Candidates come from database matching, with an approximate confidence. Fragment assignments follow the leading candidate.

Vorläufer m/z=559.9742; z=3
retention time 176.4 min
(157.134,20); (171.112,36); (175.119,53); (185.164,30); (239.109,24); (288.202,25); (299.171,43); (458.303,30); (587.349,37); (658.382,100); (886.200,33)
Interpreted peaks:
  175.119 y1
  288.202 y2
  458.303 y4
  587.349 y5
  658.382 y6
  171.112 b2
  299.171 b3
Sequences that fit:
1) AVQLYLNSMAEAVIR [0.90]
Mods: none; Elemental formula: C74H124N20O22S; Theoretical neutral mass: 1676.8920 Da; Intensity explained: 75%; Bonds covered: 7 of 14; Protein: Small ribosomal subunit protein uS2 (rpsB, O82850); Residues: 209-223; Protein's organism: Pseudomonas aeruginosa; Precursor neutral mass: 1676.901 Da; Order not shown by the fragments: A1-V2, L4-M9, A12-V13

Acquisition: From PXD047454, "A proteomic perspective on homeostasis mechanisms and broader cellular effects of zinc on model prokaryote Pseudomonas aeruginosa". Source species: Pseudomonas aeruginosa PAO1. The sample: material: cells; medium: M9 minimal medium; time: 16 h (mid-log phase). The digest was prepared with trypsin. The experiment used Q Exactive as its mass spectrometer.